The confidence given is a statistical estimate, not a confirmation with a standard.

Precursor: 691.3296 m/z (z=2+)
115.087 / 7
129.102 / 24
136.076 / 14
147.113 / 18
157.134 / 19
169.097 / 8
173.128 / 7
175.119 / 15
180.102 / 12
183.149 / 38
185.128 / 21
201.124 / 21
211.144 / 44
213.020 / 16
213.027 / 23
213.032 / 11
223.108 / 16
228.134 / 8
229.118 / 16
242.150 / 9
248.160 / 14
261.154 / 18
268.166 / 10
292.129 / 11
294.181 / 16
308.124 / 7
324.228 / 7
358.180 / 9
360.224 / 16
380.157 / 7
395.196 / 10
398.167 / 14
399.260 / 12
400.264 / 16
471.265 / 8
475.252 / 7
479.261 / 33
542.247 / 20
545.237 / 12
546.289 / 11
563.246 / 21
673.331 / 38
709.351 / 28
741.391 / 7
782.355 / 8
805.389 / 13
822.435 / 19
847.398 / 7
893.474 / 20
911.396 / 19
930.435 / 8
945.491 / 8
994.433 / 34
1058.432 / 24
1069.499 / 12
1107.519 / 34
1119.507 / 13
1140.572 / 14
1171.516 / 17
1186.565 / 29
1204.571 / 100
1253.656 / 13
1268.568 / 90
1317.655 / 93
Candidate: LPLM(ox)EC(cam)VQM(ox)TK
Confidence: 99%
Modifications: oxidation on M4, carbamidomethylation on C6 and oxidation on M9; Error: -0.4 ppm; Bonds covered: 8 of 10; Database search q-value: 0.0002; Precursor neutral mass: 1380.645 Da; Stretches of unproven order: C6-Q8
Fragment annotation:
147.113,y1 +K
248.160,y2 +T
395.196,y3 +M(ox)
782.355,y6 +C(cam)VQ
911.396,y7 +E
1058.432,y8 +M(ox)
1171.516,y9 +L
1268.568,y10 +P
211.144,b2 +LP
324.228,b3 +L
471.265,b4 +M(ox)
129.102,y1-H2O
847.398,y7-CH4SO
994.433,y8-CH4SO
1107.519,y9-CH4SO
1204.571,y10-CH4SO
183.149,a2
358.180,PLM(ox) internal

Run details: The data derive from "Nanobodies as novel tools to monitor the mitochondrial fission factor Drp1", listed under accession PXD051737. In terms of species, the sample is from Homo sapiens. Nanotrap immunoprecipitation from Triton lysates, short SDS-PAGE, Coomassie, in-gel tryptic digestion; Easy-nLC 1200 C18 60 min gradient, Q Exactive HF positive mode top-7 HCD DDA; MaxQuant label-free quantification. The sample: strain: U2OS; material: cell lysate pull-down (bound fraction); extract: nanotrap immunoprecipitation. Peptides were produced with trypsin as the protease. Measured on Q Exactive HF. Note that fragments of known charge are reported as if singly charged.